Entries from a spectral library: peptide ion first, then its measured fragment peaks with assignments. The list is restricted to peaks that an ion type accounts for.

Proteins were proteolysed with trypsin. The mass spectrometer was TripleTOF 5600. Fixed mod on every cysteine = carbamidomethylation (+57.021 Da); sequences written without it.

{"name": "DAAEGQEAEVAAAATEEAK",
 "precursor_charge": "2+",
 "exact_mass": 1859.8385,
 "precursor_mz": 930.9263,
 "mz_values": [1714.751, 1696.752, 1643.673, 1603.750, 1457.664, 1417.669, 1400.660, 1289.625, 1284.570, 1213.530, 1195.533, 1160.569, 1142.564, 1142.501, 1089.528, 1071.532, 1071.446, 1000.419, 960.489, 921.934, 901.352, 861.429, 837.882, 802.390, 790.387, 772.318, 754.305, 719.352, 701.262, 700.341, 683.254, 648.320, 577.282, 572.232, 476.234, 426.170, 387.155, 258.109, 218.150, 201.085, 187.071],
 "intensity_values": [0.07, 0.02, 0.05, 0.13, 0.12, 0.05, 0.05, 0.47, 0.09, 0.13, 0.05, 0.89, 0.10, 0.16, 0.61, 0.08, 0.14, 0.41, 0.49, 0.32, 0.26, 1.00, 0.18, 0.16, 0.76, 0.30, 0.11, 0.74, 0.37, 0.09, 0.09, 0.65, 0.50, 0.27, 0.23, 0.09, 0.29, 0.31, 0.14, 0.15, 0.13],
 "assignment": ["b18", "b18-H2O", "b17", "y16", "y15-NH3", "y14", "y14-NH3", "y13", "b14", "b13", "b13-H2O", "y12", "y12-H2O", "b12", "y11", "y11-H2O", "b11", "b10", "y10", "parent-H2O(2+)", "b9", "y9", "y17(2+)", "y16(2+)", "y8", "b8", "b8-H2O", "y7", "b7", "y14-H2O(2+)", "b7-H2O", "y6", "y5", "b6", "y4", "b5-H2O", "b4", "b3", "y2", "internal AE", "b2"]}
Chance of being right: 99%